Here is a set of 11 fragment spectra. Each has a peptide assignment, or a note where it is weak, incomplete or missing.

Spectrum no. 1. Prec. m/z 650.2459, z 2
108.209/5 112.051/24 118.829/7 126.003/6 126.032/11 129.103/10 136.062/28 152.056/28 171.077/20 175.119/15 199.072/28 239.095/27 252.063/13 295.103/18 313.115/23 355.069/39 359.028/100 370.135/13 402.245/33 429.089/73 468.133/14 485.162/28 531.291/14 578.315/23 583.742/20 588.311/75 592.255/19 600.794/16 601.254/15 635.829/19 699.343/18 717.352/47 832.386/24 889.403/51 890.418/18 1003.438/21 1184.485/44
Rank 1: (ac)-SS(ph)NGDEGEGAVR
Probability: 55%
Not ruled out: (ac)-S(ph)SNGDEGEGAVR, probability 45%
Protein match: K Homology domain-containing protein (A0A913Y9Q2) | Position in protein: 2-13 | Taxon: Exaiptasia diaphana
Ion assignments (first sequence): {"588.311": "y6", "889.403": "y9", "717.352": "y7", "402.245": "y4", "199.072": "b2-H3PO4", "485.162": "b5-H3PO4", "832.386": "y8", "313.115": "b3-H3PO4", "1003.438": "y10", "699.343": "y7-H2O", "175.119": "y1", "601.254": "p-H3PO4++", "531.291": "y5", "370.135": "b4-H3PO4"}

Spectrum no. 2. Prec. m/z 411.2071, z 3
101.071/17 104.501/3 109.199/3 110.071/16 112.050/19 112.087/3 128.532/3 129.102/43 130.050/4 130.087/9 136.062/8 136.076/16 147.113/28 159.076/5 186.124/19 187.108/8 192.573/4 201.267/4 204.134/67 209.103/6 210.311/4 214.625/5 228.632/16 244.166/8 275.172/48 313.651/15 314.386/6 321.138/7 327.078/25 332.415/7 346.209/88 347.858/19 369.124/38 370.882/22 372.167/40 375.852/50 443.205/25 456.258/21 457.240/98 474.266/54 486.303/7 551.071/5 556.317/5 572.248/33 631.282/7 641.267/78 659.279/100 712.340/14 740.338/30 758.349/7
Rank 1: AYHAESVQAAGK
Probability: 99%
Modifications: none | Protein match: LIM zinc-binding domain-containing protein (A0A913YTC3) | Position in protein: 117-128 | Taxon: Exaiptasia diaphana
Ion assignments: {"659.279": "b6", "457.240": "y5-NH3", "346.209": "y4", "641.267": "b6-H2O", "204.134": "y2", "474.266": "y5", "275.172": "y3", "129.102": "y1-H2O", "372.167": "b3", "572.248": "b5", "740.338": "b7-H2O", "147.113": "y1", "443.205": "b4", "186.124": "y2-H2O", "101.071": "imm. Q", "136.076": "imm. Y", "110.071": "imm. H", "130.087": "y1-NH3", "187.108": "y2-NH3", "758.349": "b7", "631.282": "a6", "321.138": "b6-H2O++", "209.103": "HA internal"}

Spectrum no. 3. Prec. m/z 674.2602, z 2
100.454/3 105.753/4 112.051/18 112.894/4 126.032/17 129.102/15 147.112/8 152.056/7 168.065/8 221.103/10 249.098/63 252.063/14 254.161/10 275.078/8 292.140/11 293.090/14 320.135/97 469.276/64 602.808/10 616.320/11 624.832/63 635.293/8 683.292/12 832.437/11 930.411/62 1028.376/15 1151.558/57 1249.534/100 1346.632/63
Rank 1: (pyro)-QHAPS(ph)QS(ph)PPQK
Probability: 90%
Modifications: cyclisation to pyroglutamate on the N-terminus, phosphorylation on S5 and phosphorylation on S7 | Protein match: Protein SREK1IP1 (A0A913YD25) | Position in protein: 125-135 | Taxon: Exaiptasia diaphana
Ion assignments: {"320.135": "b3", "469.276": "y4", "249.098": "b2", "930.411": "y8-H3PO4", "1028.376": "y8", "129.102": "y1-H2O", "292.140": "a3", "221.103": "a2", "147.112": "y1"}

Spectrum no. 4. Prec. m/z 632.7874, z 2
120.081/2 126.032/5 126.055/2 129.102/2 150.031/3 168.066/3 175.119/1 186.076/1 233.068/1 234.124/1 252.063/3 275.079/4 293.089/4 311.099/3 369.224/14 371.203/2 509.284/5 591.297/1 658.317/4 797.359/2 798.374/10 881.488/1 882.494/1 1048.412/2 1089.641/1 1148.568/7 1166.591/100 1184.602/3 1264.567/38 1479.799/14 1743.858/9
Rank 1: RVDTADAS(ph)PPR
Probability: 90%
Modifications: phosphorylation on S8 | Protein match: BUD13 homolog (A0A913YMD0) | Position in protein: 182-192 | Taxon: Exaiptasia diaphana
Ion assignments: {"1264.567": "p", "369.224": "y3", "798.374": "b8-H3PO4", "509.284": "y5-H3PO4", "658.317": "b6", "371.203": "b3", "175.119": "y1"}

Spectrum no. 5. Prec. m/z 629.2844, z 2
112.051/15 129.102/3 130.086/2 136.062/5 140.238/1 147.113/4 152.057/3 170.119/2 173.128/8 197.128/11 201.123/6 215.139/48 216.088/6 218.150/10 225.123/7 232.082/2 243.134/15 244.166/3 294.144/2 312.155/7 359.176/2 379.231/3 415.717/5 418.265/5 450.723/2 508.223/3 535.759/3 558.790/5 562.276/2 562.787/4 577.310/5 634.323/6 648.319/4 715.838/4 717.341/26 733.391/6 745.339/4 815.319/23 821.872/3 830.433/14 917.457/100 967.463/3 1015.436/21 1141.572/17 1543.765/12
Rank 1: EISLS(ph)DDSIAK
Probability: 99%
Modifications: phosphorylation on S5 | Protein match: Sorting nexin-29 (A0A913XAA3) | Position in protein: 316-326 | Taxon: Exaiptasia diaphana
Ion assignments: {"917.457": "y9-H3PO4", "215.139": "a2", "717.341": "y7-H3PO4", "815.319": "y7", "1015.436": "y9", "243.134": "b2", "830.433": "y8-H3PO4", "218.150": "y2", "225.123": "b2-H2O", "312.155": "b3-H2O", "201.123": "y2-NH3", "415.717": "y8-H3PO4++", "418.265": "y4", "147.113": "y1", "648.319": "y6", "508.223": "y9++", "129.102": "y1-H2O", "130.086": "y1-NH3", "359.176": "y7-H3PO4++"}

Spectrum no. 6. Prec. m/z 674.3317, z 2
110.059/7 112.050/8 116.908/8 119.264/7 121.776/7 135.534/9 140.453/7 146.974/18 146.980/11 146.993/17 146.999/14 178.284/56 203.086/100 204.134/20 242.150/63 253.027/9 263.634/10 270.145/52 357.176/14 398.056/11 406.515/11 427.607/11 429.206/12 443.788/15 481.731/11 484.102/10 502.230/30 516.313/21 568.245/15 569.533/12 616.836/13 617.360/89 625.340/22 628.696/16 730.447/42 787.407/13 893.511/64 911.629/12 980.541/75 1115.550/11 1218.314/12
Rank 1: S(ph)SLSYLTAQIGK
Probability: 60%
Not ruled out: SS(ph)LSYLTAQIGK, probability 35%
Protein match: Dynactin subunit 4 (A0A913XEN0) | Position in protein: 189-200 | Taxon: Exaiptasia diaphana
Ion assignments (first sequence): {"617.360": "y6", "980.541": "y9", "893.511": "y8", "242.150": "QI internal", "270.145": "b3-H3PO4", "730.447": "y7", "625.340": "p-H3PO4++", "516.313": "y5", "204.134": "y2", "357.176": "b4-H3PO4"}

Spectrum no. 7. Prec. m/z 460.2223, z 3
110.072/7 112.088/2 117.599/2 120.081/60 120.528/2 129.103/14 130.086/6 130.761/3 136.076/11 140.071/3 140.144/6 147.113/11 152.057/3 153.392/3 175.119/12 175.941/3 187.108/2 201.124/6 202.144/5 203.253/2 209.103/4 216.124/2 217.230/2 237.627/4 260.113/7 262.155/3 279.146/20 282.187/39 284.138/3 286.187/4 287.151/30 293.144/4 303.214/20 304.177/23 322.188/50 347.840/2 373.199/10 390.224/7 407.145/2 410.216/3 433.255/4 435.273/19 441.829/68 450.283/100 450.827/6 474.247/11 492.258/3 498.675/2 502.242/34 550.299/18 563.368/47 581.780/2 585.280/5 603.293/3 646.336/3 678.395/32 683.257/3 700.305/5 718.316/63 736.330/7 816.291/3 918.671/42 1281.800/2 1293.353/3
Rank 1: FRS(ph)ETDLFRK
Probability: 99%
Modifications: phosphorylation on S3
Ion assignments: {"450.283": "y3", "718.316": "b6-H3PO4", "120.081": "imm. F", "563.368": "y4", "282.187": "y4++", "502.242": "b4-H3PO4", "678.395": "y5", "287.151": "b2-NH3", "304.177": "b2", "303.214": "y2", "129.103": "y1-H2O", "147.113": "y1", "373.199": "b3-H3PO4", "390.224": "y6++", "130.086": "y1-NH3", "433.255": "y3-NH3", "286.187": "y2-NH3", "816.291": "b6", "603.293": "b5-H3PO4", "683.257": "b5-H2O", "112.088": "imm. R-NH3"}

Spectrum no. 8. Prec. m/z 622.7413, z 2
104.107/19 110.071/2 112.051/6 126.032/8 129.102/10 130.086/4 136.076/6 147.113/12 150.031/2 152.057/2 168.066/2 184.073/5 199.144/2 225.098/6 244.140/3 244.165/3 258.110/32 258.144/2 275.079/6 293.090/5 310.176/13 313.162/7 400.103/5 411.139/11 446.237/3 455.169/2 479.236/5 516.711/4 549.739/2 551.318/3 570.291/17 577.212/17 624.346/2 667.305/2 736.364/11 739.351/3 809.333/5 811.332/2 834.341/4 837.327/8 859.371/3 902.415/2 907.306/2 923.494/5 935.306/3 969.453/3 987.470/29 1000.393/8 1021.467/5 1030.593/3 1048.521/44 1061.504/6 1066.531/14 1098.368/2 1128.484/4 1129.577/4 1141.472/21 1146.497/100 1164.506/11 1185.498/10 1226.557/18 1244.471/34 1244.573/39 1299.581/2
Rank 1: SRS(ph)PS(ph)PYYK
Probability: 90%
Not ruled out: S(ph)RSPS(ph)PYYK, probability 5%
Modifications: phosphorylation on S3 and phosphorylation on S5 | Protein match: RRM domain-containing protein (A0A913WWF5) | Position in protein: 87-95 | Taxon: Exaiptasia diaphana
Ion assignments (first sequence): {"1244.471": "p", "570.291": "y4", "577.212": "b5-H3PO4", "310.176": "y2", "147.113": "y1", "411.139": "b3", "736.364": "y6-H3PO4", "129.102": "y1-H2O", "1000.393": "b8-H3PO4", "837.327": "b7-H3PO4", "313.162": "b3-H3PO4", "136.076": "imm. Y", "834.341": "y6", "130.086": "y1-NH3", "935.306": "b7", "244.140": "b2", "1098.368": "b8", "907.306": "a7"}

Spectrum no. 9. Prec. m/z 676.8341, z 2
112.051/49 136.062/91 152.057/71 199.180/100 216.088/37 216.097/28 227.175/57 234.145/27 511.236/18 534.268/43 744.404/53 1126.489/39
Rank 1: LLSQS(ph)PINWSK
Probability: 75%
Not ruled out: LLS(ph)QSPINWSK, probability 15%
Protein match: Uncharacterized protein (A0A913X132) | Position in protein: 147-157 | Taxon: Exaiptasia diaphana
Ion assignments (first sequence): {"199.180": "a2", "227.175": "b2", "744.404": "y6", "534.268": "y4", "1126.489": "y9", "216.097": "SQ internal", "234.145": "y2", "511.236": "y8-H2O++"}

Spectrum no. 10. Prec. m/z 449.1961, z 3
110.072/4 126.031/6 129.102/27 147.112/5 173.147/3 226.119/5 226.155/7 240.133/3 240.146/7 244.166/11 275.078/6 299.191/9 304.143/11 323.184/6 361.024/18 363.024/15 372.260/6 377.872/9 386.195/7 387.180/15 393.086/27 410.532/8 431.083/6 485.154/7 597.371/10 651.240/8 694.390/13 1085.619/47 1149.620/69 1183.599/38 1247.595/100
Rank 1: M(ox)RT(ph)PS(ph)PQKPK
Probability: 99%
Modifications: oxidation on M1, phosphorylation on T3 and phosphorylation on S5 | Protein match: Cilia- and flagella-associated protein 126 (A0A913Y148) | Position in protein: 100-109 | Taxon: Exaiptasia diaphana
Ion assignments: {"129.102": "y1-H2O", "387.180": "b3-H3PO4", "304.143": "b2", "244.166": "y2", "597.371": "y5", "299.191": "y5++", "485.154": "b3", "240.146": "b2-CH4SO", "226.155": "y2-H2O", "372.260": "y3", "147.112": "y1"}

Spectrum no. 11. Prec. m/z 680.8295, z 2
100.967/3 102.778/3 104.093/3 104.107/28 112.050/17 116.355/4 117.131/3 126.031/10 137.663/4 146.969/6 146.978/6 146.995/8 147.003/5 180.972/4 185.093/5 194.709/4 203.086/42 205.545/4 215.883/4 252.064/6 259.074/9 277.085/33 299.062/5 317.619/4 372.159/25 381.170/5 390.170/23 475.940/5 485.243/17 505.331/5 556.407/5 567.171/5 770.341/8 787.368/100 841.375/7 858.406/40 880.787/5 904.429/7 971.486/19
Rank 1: EM(ox)ILAPNNNSNK
Probability: 90%
Modifications: oxidation on M2 | Protein match: E3 SUMO-protein ligase RanBP2-like (A0A913XRX9) | Position in protein: 2480-2491 | Taxon: Exaiptasia diaphana
Ion assignments: {"787.368": "y7", "858.406": "y8", "277.085": "b2", "372.159": "b3-H2O", "390.170": "b3", "971.486": "y9", "485.243": "b4-H2O", "259.074": "b2-H2O", "770.341": "y7-NH3", "841.375": "y8-NH3"}

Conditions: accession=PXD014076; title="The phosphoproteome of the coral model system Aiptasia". Sample species: Exaiptasia diaphana. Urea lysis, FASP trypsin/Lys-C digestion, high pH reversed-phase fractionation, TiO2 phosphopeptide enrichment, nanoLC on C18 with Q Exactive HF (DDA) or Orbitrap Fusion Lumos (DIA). The proteins were cleaved with trypsin. The peak lists were processed by MaxQuant, which moves fragments of known charge to their 1+ m/z.